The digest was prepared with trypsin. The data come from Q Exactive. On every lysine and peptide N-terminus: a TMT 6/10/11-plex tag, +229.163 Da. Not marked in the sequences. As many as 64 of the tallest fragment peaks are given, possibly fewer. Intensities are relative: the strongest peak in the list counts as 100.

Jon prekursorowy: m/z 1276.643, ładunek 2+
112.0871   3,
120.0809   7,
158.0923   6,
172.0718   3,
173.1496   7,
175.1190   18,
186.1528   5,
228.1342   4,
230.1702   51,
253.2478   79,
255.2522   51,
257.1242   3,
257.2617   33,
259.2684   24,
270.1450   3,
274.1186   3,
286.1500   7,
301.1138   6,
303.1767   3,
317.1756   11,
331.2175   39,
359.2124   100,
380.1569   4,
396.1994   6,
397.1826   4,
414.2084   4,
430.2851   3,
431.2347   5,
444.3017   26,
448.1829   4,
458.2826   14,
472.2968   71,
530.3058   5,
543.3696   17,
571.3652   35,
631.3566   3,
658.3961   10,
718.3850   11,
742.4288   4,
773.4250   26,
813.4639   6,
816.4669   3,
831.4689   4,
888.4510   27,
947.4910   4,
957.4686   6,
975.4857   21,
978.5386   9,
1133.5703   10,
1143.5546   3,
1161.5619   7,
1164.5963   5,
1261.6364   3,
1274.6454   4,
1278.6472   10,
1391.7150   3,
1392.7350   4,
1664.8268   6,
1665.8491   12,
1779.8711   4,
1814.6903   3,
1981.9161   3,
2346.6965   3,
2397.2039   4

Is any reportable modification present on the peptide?
No modification to report.

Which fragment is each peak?
y1: 175.1190
y2: 303.1767
y3: 431.2347
y4: 530.3058
y5: 631.3566
y6: 718.3850
y7: 831.4689
y8: 978.5386
y10: 1164.5963
y11: 1278.6472
y12: 1391.7150
y14: 1664.8268
y15: 1779.8711
y17: 1981.9161
b1: 359.2124
b2: 472.2968
b3: 571.3652
b4: 658.3961
b5: 773.4250
b6: 888.4510
b7: 975.4857
b8: 1161.5619
b9: 1274.6454
y1-NH3: 158.0923
y2-NH3: 286.1500
y3-NH3: 414.2084
y7-H2O: 813.4639
b7-H2O: 957.4686
b8-H2O: 1143.5546
a1: 331.2175
a2: 444.3017
a3: 543.3696
a7: 947.4910
a8: 1133.5703
int(NG): 172.0718
int(LN): 228.1342
int(QQ): 257.1242
int(SW): 274.1186
int(NGE): 301.1138
int(NGEF): 448.1829
imm(R-NH3): 112.0871
imm(F): 120.0809
tag ion: 230.1702

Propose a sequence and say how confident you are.
ELVSDDSWLNGEFISTVQQR
Probability correct: 99%